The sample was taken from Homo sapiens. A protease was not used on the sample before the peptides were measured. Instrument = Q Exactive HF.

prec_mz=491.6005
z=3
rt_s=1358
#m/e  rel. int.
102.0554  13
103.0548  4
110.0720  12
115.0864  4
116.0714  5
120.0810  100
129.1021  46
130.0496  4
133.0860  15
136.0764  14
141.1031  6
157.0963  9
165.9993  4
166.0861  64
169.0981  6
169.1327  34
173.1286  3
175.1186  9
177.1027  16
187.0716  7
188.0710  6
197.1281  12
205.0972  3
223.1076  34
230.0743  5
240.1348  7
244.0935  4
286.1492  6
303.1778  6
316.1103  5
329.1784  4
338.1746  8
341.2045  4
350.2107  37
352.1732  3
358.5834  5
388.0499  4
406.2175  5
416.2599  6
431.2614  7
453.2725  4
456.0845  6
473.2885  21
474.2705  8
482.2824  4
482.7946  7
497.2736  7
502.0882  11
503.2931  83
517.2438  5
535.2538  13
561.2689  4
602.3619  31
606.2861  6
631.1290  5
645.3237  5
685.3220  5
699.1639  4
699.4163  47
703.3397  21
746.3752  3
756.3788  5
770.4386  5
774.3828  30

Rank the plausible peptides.
GGYKEPAAPVSIQR (0.99)

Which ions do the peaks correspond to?
503.2931 = y(4), 699.4163 = y(6), 350.2107 = y(6)++, 602.3619 = y(5), 774.3828 = b(8), 703.3397 = b(7), 136.0764 = Imm-Y, 535.2538 = b(5), 102.0554 = Imm-E, 175.1186 = y(1), 240.1348 = int(PAA), 416.2599 = y(3), 286.1492 = y(2)-NH3, 303.1778 = y(2), 517.2438 = b(5)-H2O, 685.3220 = b(7)-H2O, 329.1784 = int(SIQ), 341.2045 = y(6)-H2O++, 746.3752 = a(8), 352.1732 = b(7)++